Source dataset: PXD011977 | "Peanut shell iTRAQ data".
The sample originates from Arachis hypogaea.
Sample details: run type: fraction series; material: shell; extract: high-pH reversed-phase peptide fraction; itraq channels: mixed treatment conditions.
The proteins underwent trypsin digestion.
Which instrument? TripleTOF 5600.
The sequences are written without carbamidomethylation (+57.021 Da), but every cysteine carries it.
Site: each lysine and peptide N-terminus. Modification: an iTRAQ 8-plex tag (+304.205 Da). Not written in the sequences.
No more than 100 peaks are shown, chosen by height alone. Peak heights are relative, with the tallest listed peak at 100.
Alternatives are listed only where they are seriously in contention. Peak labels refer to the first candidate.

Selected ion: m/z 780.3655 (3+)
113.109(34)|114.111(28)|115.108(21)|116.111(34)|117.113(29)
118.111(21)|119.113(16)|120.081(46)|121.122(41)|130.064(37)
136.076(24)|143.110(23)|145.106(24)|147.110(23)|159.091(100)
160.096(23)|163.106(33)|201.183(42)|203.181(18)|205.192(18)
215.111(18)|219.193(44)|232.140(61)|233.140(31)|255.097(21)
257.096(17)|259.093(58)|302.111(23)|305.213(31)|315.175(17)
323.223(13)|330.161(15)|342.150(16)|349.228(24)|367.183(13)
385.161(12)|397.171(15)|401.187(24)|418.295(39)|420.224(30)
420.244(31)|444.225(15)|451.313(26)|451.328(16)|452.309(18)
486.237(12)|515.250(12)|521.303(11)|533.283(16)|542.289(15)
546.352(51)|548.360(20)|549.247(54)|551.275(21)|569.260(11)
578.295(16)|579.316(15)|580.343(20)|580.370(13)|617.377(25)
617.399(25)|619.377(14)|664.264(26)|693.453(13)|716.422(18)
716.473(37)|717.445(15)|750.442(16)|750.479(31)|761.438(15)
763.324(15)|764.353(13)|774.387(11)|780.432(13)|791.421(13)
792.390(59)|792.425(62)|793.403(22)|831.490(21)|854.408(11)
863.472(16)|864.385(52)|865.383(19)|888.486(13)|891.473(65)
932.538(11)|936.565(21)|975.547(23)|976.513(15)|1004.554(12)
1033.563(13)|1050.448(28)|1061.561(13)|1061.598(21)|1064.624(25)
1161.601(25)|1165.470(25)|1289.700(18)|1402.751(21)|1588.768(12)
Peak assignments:
ion	m/z
imm(W)	159.091
b(6)	891.473
y(2)	232.140
b(5)	792.390
y(5)	549.247
y(8)	864.385
reporter ion	121.122
reporter ion	113.109
reporter ion	116.111
b(1)	420.244
tag ion	305.213
reporter ion	117.113
y(9)	1050.448
reporter ion	114.111
y(6)	664.264
y(10)	1165.470
y(4)-NH3	401.187
imm(W) M+1	160.096
b(5) M+1	793.403
reporter ion	115.108
reporter ion	118.111
y(8) M+1	865.383
y(2)-NH3	215.111
b(10)	1289.700
reporter ion	119.113
b(3)	578.295
a(6)	863.472
y(7)	763.324
b(8)	1061.561
b(7)	1004.554
y(14)++	774.387
b(2)	521.303
Candidates:
* DTGVDVIGLDWTVDMADGR (very strong)
Chemical formula: C93[13C]7H159N26[15N]O35S; Calculated mass: 2338.1418 Da; Precursor error: -28.7 ppm; Explained intensity: 39%; Measured neutral mass: 2338.075 Da